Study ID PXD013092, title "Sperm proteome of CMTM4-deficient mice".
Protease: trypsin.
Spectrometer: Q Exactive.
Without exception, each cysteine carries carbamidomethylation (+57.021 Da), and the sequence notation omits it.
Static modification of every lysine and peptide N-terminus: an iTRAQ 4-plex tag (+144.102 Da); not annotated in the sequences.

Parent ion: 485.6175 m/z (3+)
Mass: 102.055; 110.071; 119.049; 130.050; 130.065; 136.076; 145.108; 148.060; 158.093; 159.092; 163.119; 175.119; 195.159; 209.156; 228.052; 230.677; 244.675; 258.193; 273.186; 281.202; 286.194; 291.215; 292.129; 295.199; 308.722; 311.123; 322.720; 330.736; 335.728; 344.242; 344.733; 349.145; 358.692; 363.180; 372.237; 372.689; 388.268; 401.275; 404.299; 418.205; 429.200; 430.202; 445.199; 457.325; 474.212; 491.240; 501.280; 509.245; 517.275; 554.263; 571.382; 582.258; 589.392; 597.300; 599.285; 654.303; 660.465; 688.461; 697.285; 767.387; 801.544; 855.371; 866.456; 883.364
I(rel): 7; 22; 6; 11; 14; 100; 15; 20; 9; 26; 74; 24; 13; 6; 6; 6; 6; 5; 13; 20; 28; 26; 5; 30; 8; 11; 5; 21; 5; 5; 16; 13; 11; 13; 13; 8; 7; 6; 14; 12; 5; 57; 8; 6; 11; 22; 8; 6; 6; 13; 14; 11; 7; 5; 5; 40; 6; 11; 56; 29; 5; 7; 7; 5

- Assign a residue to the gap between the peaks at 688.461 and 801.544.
  The residue mass of leucine or isoleucine (L/I) is 113.084, which matches the gap of 113.083.

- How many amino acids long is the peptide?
  Residue count: 10.

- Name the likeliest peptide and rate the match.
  {"KATVLYQGMR": "99%"}

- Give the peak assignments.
  136.08 (imm(Y)), 145.11 (intact tag), 158.09 (y1-NH3), 175.12 (y1), 209.16 (b1++), 244.68 (b2++), 286.19 (b3-H2O++), 295.20 (b3++), 335.73 (b4-H2O++), 344.73 (b4++), 363.18 (y3), 401.28 (b5++), 474.21 (y4-NH3), 491.24 (y4), 571.38 (b3-H2O), 589.39 (b3), 654.30 (y5), 660.47 (a4), 688.46 (b4), 767.39 (y6), 801.54 (b5), 866.46 (y7)

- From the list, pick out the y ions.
  y1, y3, y4, y5, y6 and y7.

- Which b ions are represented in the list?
  b1, b2, b3, b4 and b5.

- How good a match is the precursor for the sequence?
  The mass error is -0.8 ppm, as the calculated m/z is 485.6179.

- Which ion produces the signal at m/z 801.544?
  The peak at m/z 801.544 is the ion b5, which here means the first 5 residues (KATVL), charge 1+.